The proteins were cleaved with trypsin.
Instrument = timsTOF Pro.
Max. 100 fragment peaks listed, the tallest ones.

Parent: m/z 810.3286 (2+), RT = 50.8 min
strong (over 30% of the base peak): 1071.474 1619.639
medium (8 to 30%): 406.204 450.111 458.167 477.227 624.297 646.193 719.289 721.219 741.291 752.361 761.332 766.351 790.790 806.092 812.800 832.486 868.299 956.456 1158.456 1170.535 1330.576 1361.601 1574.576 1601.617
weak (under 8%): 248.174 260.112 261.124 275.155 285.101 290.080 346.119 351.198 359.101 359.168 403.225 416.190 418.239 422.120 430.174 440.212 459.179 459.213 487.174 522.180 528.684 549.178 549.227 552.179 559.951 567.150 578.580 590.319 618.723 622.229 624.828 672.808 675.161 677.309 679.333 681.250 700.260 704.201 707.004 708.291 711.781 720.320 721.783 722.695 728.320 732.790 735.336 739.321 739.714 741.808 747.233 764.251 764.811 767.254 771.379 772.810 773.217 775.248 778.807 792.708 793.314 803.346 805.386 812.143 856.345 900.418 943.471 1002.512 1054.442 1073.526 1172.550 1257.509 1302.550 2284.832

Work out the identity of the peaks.
477.227 y5; 624.297 y6 +F; 752.361 y7 +Q; 956.456 y9 +GF; 1071.474 y10 +D; 1170.535 y11 +V; 1330.576 y12 +C[+57.0215]; 290.080 b2 +C[+57.0215]E; 450.111 b3 +C[+57.0215]; 549.178 b4 +V; 721.219 b6 +DG; 868.299 b7 +F; 459.213 y5-H2O; 735.336 y7-NH3; 1054.442 y10-NH3; 646.193 b5-H2O; 422.120 a3; 1619.639 precursor

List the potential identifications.
1. C[+57.0215]EC[+57.0215]VDGFQFASDGK: 99%

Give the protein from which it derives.
Nidogen 1 (LOC110486033, A0A8C7TPQ3, Oncorhynchus mykiss), residues 842 to 855; it is shared, with other genes numbering 1.